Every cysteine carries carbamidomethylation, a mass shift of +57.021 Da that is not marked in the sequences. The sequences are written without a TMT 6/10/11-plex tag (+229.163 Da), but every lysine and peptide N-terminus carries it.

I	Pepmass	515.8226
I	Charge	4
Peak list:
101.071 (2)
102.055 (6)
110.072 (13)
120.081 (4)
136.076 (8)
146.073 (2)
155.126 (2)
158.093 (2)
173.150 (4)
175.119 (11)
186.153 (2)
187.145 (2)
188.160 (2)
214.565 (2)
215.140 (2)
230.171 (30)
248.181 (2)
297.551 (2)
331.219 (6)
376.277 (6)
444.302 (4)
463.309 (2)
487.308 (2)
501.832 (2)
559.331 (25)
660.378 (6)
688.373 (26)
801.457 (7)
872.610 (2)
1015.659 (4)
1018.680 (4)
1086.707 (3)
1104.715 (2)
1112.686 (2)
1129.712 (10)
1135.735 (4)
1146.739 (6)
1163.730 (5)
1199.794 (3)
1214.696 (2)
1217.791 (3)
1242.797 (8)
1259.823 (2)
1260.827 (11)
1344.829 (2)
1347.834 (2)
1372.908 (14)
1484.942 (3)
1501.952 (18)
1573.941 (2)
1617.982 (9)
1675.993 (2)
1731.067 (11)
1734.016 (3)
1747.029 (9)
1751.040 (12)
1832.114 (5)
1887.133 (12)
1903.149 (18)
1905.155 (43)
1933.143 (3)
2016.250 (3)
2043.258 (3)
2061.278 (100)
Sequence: TLDEILQEKKR, very strong, 99%
Mods: only the fixed ones; Molecular formula: C83[13C]12H165N20[15N]3O26; Calculated mass: 2059.2610 Da; Mass error: +0.2 ppm; Measured neutral mass: 2059.261 Da; Residues whose order the peaks leave open: E8-K10
Peak identities: 175.119 -> y1; 1018.680 -> y4; 1146.739 -> y5; 1259.823 -> y6; 1372.908 -> y7; 1501.952 -> y8; 331.219 -> b1; 444.302 -> b2; 559.331 -> b3; 688.373 -> b4; 801.457 -> b5; 158.093 -> y1-NH3; 872.610 -> y3-NH3; 1129.712 -> y5-NH3; 1242.797 -> y6-NH3; 660.378 -> a4; 101.071 -> Imm-Q; 102.055 -> Imm-E; 230.171 -> whole tag

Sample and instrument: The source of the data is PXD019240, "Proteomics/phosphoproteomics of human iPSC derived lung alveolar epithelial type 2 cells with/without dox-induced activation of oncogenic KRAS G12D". The origin of the sample is Homo sapiens. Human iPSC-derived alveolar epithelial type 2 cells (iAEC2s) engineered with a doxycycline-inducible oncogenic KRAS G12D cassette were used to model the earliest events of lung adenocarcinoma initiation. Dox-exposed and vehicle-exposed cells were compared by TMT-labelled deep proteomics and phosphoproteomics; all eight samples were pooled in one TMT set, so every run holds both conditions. Conditions of this sample: strain: iPSC line with NKX2-1 GFP and SFTPC tdTomato reporters; material: iPSC-derived alveolar epithelial type 2 cells; genotype: doxycycline-inducible KRAS G12D in AAVS1; extract: whole proteome; tmt mix: doxycycline vs vehicle. Protease used: trypsin. Instrument of acquisition: Q Exactive HF-X. These are deconvoluted peaks, so an ion of higher charge, the precursor included, can appear at its 1+ m/z.